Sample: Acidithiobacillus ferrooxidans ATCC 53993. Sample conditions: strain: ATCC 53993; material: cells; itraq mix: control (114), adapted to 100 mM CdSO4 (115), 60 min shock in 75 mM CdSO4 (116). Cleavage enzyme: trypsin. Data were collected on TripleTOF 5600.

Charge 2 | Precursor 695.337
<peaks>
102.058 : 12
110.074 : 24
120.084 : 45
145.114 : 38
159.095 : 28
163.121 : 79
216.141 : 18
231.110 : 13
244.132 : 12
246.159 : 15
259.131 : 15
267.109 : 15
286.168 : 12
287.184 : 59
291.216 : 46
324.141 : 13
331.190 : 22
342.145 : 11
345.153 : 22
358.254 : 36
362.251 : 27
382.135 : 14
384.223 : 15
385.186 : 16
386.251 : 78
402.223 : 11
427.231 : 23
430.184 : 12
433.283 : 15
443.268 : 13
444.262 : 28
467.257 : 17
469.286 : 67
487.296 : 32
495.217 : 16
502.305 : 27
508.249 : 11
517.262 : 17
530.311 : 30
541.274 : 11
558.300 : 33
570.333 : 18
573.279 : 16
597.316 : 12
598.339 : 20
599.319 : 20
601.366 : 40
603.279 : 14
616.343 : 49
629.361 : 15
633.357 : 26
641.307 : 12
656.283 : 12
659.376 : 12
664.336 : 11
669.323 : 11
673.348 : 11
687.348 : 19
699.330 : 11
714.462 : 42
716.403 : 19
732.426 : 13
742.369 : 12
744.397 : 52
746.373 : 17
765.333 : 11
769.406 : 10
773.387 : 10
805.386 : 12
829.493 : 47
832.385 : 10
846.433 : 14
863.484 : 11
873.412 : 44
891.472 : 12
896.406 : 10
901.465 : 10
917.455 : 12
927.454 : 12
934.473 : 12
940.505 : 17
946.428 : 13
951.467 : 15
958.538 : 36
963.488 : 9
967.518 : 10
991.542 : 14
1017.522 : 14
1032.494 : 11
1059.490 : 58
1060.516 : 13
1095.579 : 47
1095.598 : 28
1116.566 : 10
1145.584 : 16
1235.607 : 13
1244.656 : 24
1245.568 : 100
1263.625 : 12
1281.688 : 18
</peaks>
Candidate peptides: {"(itraq4)-WWWENPATR": "probable, 90%"}
Elemental formula: C64[13C]3H88N17[15N]O15 | Explained intensity: 13% | From protein: Adenosine 5'-phosphosulfate reductase (cysH, A0A2W1KFD8) | Residues: 211-219 | Protein's organism: Acidithiobacillus ferrooxidans | Measured neutral mass: 1388.659 Da | Order not fixed by the main ion series: P6-R9
Peak identities: [(331.190, "b1"), (427.231, "y4-NH3"), (444.262, "y4"), (517.262, "b2"), (541.274, "y5-NH3"), (558.300, "y5"), (669.323, "y6-H2O"), (687.348, "y6"), (832.385, "b4"), (873.412, "y7"), (946.428, "b5"), (1059.490, "y8")]